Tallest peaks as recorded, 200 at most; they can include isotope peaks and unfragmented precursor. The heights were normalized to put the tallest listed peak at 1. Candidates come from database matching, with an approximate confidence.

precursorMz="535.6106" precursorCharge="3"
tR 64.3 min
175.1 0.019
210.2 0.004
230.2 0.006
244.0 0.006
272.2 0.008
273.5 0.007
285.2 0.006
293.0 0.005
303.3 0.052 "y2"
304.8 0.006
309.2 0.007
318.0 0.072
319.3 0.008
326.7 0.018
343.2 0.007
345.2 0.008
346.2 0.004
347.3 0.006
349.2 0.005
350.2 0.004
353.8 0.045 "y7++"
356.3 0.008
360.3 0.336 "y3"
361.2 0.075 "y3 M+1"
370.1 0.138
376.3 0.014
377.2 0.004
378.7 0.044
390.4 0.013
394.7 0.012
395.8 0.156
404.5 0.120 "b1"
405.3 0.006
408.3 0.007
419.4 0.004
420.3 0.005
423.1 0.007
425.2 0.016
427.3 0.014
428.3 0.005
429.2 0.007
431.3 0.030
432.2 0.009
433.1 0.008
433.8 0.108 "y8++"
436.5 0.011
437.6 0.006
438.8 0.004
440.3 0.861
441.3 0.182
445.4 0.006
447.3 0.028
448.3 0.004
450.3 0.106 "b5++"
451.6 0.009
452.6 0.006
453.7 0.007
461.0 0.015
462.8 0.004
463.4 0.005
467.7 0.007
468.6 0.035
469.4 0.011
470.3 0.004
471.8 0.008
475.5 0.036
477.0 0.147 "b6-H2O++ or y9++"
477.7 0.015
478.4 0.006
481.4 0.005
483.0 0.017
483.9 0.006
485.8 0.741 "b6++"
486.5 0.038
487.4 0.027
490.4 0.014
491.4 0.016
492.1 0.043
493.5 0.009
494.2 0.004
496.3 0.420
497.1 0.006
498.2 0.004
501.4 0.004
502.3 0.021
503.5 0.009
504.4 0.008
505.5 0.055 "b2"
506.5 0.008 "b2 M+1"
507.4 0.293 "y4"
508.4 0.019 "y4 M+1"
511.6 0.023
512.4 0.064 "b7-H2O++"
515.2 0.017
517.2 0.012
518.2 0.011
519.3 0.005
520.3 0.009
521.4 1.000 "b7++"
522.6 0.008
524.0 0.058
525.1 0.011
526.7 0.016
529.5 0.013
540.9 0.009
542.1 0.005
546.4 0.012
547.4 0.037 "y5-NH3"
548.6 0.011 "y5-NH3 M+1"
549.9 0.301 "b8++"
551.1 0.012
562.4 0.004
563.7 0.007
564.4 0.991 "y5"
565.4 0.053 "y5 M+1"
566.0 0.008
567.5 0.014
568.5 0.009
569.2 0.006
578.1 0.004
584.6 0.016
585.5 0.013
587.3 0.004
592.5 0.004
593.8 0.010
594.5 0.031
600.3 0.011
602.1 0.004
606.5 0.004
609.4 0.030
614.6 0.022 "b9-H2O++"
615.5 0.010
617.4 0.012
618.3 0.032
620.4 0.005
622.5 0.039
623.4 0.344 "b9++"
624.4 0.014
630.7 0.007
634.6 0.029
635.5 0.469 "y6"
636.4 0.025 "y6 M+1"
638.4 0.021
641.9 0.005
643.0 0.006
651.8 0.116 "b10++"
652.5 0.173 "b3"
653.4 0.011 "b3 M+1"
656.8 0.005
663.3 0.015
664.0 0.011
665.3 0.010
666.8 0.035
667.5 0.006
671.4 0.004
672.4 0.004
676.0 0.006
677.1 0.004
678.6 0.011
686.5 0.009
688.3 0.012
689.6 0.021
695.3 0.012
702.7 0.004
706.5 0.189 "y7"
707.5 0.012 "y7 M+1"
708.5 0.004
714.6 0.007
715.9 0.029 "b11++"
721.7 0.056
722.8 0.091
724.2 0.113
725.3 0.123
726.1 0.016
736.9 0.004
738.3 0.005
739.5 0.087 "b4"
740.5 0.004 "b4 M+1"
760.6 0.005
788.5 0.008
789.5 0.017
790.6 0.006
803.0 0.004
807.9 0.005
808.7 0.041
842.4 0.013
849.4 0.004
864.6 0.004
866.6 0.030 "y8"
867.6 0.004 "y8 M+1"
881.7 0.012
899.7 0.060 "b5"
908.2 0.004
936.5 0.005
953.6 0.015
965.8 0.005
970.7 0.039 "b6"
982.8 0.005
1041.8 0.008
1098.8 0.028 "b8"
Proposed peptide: (tmtpro)-VTFSC(cam)AAGFGQR
Confidence in the match: 99%
Mods: a TMTpro tag on the N-terminus and carbamidomethylation on C5 | Precursor error: -0.1 ppm | Bonds covered: 11 of 11 | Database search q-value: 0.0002 | Protein: Dynactin subunit 1 (DCTN1, Q14203) | Location: 1248-1259 | Species: Homo sapiens | Order taken from the database: none

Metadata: The sample comes from Homo sapiens. Recorded for this sample: strain: HEK293T; material: cell lysate, soluble fraction after heating; treatment: thermal gradient 42-62 °C (PISA). The peptides come from proteins digested with trypsin. Spectra were recorded on Orbitrap Eclipse using CID fragmentation. Fragment m/z values are accurate only to about 0.5.